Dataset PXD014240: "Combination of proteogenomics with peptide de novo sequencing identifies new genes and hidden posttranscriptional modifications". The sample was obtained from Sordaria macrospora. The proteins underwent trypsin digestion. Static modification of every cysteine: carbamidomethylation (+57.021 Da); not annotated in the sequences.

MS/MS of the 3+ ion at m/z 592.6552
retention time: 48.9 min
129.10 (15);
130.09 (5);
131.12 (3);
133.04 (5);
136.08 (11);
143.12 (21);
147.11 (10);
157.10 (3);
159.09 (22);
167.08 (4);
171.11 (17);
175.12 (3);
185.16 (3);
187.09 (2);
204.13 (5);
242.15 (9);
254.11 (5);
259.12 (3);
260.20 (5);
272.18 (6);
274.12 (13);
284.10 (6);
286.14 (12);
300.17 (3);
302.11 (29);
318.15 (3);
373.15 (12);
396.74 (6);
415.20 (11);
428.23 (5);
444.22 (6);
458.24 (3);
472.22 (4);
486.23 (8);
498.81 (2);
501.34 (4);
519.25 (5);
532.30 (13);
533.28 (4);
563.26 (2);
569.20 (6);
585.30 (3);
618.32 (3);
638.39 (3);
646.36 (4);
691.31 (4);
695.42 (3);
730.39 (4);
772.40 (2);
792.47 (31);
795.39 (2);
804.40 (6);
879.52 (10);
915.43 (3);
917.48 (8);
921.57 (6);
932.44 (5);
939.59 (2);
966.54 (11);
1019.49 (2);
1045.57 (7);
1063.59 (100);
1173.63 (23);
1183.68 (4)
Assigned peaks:
m/z 147.11: y1 +K
m/z 260.20: y2 +L
m/z 501.34: y4 +QI
m/z 695.42: y6 +GH
m/z 792.47: y7 +P
m/z 396.74: y7 2+
m/z 966.54: y9 +SS
m/z 1063.59: y10 +P
m/z 532.30: y10 2+
m/z 171.11: b2 +VA
m/z 286.14: b3 +D
m/z 472.22: b4 +W
m/z 585.30: b5 +L
m/z 129.10: y1-H2O
m/z 130.09: y1-NH3
m/z 1173.63: y11-H2O
m/z 143.12: a2
m/z 444.22: a4
m/z 242.15: internal LQ
m/z 272.18: internal WL-CO
m/z 274.12: internal DW-CO
m/z 300.17: internal WL
m/z 302.11: internal DW
m/z 373.15: internal ADW
m/z 415.20: internal DWL
m/z 428.23: internal WLQ
m/z 533.28: internal PGHQI
m/z 563.26: internal PSSPGH
m/z 646.36: internal PGHQIL
m/z 159.09: imm(W)
Peptide candidates:
#1 VADWLQPSSPGHQILK (prob. 99%)
Formula: C81H126N22O23 | Matched intensity: 73% | Bonds covered: 11 of 15 | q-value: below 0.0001 | Neutral mass: 1774.944 Da | Residues whose order the peaks leave open: V1-A2, G11-H12, Q13-I14